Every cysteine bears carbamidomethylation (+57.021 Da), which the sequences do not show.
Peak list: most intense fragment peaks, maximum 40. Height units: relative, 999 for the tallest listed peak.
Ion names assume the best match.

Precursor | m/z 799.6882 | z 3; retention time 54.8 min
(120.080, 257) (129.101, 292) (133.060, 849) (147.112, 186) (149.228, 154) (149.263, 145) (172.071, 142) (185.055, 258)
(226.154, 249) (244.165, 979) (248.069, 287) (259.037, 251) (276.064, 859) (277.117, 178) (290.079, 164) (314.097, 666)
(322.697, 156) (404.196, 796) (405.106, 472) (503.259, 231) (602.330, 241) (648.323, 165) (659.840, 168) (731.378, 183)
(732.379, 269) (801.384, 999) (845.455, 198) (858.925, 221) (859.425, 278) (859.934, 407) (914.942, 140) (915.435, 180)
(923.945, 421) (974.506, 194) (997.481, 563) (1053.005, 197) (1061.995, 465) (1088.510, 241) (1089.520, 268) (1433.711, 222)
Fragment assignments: 147.112 y1 +K | 244.165 y2 +P | 404.196 y3 +C | 503.259 y4 +V | 602.330 y5 +V | 731.378 y6 +E | 858.925 y15^2 | 276.064 b2 +DC | 405.106 b3 +E | 129.101 y1-18 | 226.154 y2-18 | 914.942 y16-17^2 | 248.069 a2 | 120.080 immonium F | 859.425 y15^2 iso1 | 859.934 y15^2 iso2
Candidates, best first:
* DCEFEGNLDTKDELEVVCPK (confidence 0.99)
PTMs: only the fixed ones
Chemical formula: C100H157N25O39S2
Monoisotopic mass: 2396.0512 Da
Precursor mass error: -3.5 ppm
Explained intensity: 45%
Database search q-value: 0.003
Protein match: Hydrogenase maturation factor HypA (hypA, Q6M0H0)
Location: 80-99
Cleavage: one end was not made by the enzyme
Order not shown by the fragments: D1-C2, F4-E5, G6-L14

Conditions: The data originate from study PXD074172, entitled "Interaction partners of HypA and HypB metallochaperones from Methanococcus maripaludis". Derived from Methanococcus maripaludis. The sample: material: Strep-Tactin affinity-purified protein complexes. Proteolysis was carried out with trypsin. Acquisition was done on Orbitrap Fusion Lumos.